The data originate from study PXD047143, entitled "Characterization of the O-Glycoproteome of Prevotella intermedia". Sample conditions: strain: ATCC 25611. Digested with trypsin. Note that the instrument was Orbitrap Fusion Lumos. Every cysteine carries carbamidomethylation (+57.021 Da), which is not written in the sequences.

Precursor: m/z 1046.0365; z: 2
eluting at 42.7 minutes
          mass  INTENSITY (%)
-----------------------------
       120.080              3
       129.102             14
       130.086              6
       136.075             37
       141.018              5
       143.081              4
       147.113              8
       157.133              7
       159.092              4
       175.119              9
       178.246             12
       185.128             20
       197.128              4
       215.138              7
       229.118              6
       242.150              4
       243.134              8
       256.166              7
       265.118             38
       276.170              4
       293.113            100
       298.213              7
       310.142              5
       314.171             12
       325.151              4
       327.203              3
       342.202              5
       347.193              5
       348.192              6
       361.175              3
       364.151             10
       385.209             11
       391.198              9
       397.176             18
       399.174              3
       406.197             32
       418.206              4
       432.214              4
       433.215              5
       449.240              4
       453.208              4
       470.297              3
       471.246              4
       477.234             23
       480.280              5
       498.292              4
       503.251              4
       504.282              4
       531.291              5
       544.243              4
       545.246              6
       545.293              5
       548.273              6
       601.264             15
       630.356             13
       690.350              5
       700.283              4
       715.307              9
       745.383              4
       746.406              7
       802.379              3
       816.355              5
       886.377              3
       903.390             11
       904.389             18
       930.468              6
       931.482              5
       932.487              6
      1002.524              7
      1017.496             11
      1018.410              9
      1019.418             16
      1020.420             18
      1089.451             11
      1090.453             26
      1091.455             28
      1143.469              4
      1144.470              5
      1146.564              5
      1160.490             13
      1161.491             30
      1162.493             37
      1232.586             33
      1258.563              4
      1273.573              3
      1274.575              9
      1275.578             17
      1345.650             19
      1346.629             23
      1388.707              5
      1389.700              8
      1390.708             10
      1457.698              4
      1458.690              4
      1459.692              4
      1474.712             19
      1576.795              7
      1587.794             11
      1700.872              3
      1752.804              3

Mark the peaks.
[(1232.586, "y11"), (1474.712, "y13"), (630.356, "y5"), (1587.794, "y14"), (1017.496, "y9"), (391.198, "b3"), (175.119, "y1"), (746.406, "b6"), (930.468, "y8"), (531.291, "y4"), (1459.692, "y13-17+2i"), (1458.690, "y13-17+i"), (276.170, "b2"), (745.383, "y6"), (504.282, "b4"), (1457.698, "y13-17"), (418.206, "y3"), (120.080, "imm F"), (1700.872, "y15")]

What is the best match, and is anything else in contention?
FKDLLEISQSNADVIQDR [0.99]

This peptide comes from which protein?
Deoxynucleoside kinase (CTM46_10865, A0A2D3LNC2), residues 62 to 79 (other genes whose proteins hold it: 2).

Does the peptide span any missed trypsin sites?
The enzyme failed to cut after K2, giving a count of 1.

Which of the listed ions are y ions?
y1, y3, y4, y5, y6, y8, y9, y11, y13, y14 and y15.